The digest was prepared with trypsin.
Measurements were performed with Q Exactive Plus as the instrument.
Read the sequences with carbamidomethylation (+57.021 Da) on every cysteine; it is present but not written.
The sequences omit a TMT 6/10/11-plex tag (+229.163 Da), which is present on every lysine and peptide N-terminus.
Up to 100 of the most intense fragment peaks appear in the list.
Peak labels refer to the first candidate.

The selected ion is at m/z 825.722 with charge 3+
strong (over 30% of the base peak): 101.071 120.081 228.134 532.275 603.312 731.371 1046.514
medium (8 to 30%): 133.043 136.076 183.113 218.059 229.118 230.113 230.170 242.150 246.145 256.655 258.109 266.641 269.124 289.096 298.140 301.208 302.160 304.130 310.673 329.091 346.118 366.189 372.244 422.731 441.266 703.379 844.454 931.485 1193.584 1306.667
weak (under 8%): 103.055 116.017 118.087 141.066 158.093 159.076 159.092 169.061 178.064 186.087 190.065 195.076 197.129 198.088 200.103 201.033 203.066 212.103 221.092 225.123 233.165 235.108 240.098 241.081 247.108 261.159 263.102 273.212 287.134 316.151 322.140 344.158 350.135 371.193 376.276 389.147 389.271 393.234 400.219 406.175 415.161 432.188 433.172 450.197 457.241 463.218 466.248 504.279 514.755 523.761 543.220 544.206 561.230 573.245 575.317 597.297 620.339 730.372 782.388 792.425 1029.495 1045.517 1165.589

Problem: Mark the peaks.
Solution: 118.087 (y1+ +V), 246.145 (y2+ +Q), 406.175 (y3+ +C), 301.208 (b1+ +A), 372.244 (b2+ +A), 532.275 (b3+ +C), 603.312 (b4+ +A), 731.371 (b5+ +Q), 844.454 (b6+ +L), 931.485 (b7+ +S), 1046.514 (b8+ +D), 1193.584 (b9+ +F), 1306.667 (b10+ +L), 228.134 (y2-H2O+), 229.118 (y2-NH3+), 389.147 (y3-NH3+), 1029.495 (b8-NH3+), 273.212 (a1+), 504.279 (a3+), 575.317 (a4+), 703.379 (a5+), 1165.589 (a9+), 141.066 (int. GT-H2O), 158.093 (int. QG-CO), 159.076 (int. GT), 186.087 (int. QG), 190.065 (int. GC-CO), 200.103 (int. AQ), 203.066 (int. SD), 212.103 (int. TQ-H2O), 218.059 (int. GC), 221.092 (int. YG), 230.113 (int. TQ), 233.165 (int. FL-CO), 235.108 (int. DF-CO), 240.098 (int. QE-H2O), 242.150 (int. QL), 258.109 (int. QE), 261.159 (int. FL), 263.102 (int. DF), 269.124 (int. GTQ-H2O), 287.134 (int. GTQ), 289.096 (int. CQ), 298.140 (int. LSD-H2O), 304.130 (int. YGT-H2O), 316.151 (int. LSD), 322.140 (int. YGT), 344.158 (int. GTQG), 346.118 (int. QGC), 350.135 (int. SDF), 371.193 (int. LQE), 400.219 (int. AQLS), 450.197 (int. YGTQ), 463.218 (int. LSDF), 101.071 (imm Q), 120.081 (imm F), 133.043 (imm C(cam)), 136.076 (imm Y), 230.170 (cleaved tag)

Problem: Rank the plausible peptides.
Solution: AACAQLSDFLQEYGTQGCQV (prob. 99%)

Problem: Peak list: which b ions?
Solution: b1, b2, b3, b4, b5, b6, b7, b8, b9 and b10.

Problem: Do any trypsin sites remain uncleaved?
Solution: None were missed.

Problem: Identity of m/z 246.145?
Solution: The ion observed at m/z 246.145 is y2+. It represents the last 2 residues (QV), charge 1+.

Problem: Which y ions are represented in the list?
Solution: y1, y2 and y3.